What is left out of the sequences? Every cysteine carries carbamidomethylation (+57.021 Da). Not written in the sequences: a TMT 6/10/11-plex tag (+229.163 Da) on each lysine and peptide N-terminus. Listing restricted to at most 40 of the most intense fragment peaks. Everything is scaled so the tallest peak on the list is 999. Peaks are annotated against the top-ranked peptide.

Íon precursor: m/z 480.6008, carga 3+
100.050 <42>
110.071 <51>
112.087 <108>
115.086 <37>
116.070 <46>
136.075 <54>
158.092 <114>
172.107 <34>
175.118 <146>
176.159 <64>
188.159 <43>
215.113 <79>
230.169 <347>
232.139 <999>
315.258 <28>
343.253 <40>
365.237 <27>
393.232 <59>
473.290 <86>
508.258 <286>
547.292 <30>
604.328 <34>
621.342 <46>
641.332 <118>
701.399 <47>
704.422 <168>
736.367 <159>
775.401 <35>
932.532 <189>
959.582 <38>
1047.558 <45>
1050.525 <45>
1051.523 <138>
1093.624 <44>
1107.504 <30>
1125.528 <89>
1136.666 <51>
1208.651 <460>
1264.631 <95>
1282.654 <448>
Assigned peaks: [(112.09, "Imm-R-NH3"), (136.08, "Imm-Y"), (158.09, "y1-NH3"), (175.12, "y1"), (215.11, "y2-NH3"), (230.17, "whole tag"), (232.14, "y2"), (365.24, "a1"), (393.23, "b1"), (473.29, "internal DK"), (508.26, "b2"), (621.34, "b3"), (701.40, "internal DLDK"), (704.42, "y4"), (736.37, "b4"), (932.53, "y6"), (1047.56, "y7"), (1093.62, "b5"), (1208.65, "b6")]
Sequence: YDLDKDGR, probability 99%
Mods: only the fixed ones; Calculated monoisotopic mass: 1438.7822 Da; Cleavages seen: 7 of 7; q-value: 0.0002; Residues whose order the peaks leave open: none

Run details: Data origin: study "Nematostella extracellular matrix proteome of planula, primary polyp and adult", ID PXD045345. Sampled organism(s): Nematostella vectensis. Protease: trypsin. MS instrument: Q Exactive.